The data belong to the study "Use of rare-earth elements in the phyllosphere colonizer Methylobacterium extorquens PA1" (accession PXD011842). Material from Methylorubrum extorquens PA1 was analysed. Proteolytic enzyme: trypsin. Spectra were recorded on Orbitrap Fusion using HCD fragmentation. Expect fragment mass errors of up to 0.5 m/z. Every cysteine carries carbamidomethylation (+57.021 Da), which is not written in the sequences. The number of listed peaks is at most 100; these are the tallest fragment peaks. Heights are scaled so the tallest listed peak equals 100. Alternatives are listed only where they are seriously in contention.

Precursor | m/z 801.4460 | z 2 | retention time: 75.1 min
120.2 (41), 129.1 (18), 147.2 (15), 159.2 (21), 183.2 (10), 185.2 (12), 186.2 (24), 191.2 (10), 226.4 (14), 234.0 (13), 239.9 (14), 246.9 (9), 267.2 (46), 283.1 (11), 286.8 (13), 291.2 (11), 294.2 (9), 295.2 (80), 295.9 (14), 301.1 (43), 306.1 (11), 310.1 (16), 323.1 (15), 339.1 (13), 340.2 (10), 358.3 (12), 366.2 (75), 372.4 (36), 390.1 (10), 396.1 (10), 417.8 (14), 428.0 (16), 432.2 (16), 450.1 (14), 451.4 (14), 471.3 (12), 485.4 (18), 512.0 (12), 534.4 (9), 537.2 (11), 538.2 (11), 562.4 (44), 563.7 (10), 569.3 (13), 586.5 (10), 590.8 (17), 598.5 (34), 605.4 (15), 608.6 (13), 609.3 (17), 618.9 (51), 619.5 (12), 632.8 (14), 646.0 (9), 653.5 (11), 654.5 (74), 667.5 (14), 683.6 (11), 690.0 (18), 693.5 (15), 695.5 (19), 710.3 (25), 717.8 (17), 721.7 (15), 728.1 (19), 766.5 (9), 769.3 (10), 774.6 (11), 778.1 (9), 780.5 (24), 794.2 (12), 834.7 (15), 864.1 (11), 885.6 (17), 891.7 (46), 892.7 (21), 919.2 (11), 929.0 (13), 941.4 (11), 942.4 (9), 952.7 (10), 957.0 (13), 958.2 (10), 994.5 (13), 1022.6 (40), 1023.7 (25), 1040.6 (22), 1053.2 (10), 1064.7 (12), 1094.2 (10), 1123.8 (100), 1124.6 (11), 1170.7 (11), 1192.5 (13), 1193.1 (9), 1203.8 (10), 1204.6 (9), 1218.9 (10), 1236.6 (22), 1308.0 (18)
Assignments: y1 +K (147.2) | y3 +GP (301.1) | y4 +A (372.4) | y5 +I (485.4) | y6 +L (598.5) | y8 +HV (834.7) | y8++ (417.8) | y9 +G (891.7) | y10 +M (1022.6) | y10++ (512.0) | y11 +T (1123.8) | y12++ +L (618.9) | y13 +A (1308.0) | y13++ (654.5) | y14++ +F (728.1) | b2 +FF (295.2) | b3 +A (366.2) | b6-H2O (693.5) | a2 (267.2) | a4 (451.4) | y11++ or b5-H2O (562.4) | y9 M+1 (892.7) | y10 M+1 (1023.7) | y11 M+1 (1124.6)
Top hit: FFALTMGHVLIAGPK
Conf.: secure, 99%
Runners-up: n/a
Formula: C77H120N18O17S
Precursor error: -1.6 ppm
Backbone bonds with an ion: 12 of 14
Source protein: Diacylglycerol kinase (dmrA, A0A1S1P1D0)
Taxon: Methylorubrum extorquens
Residues whose order the peaks leave open: H8-V9, G13-P14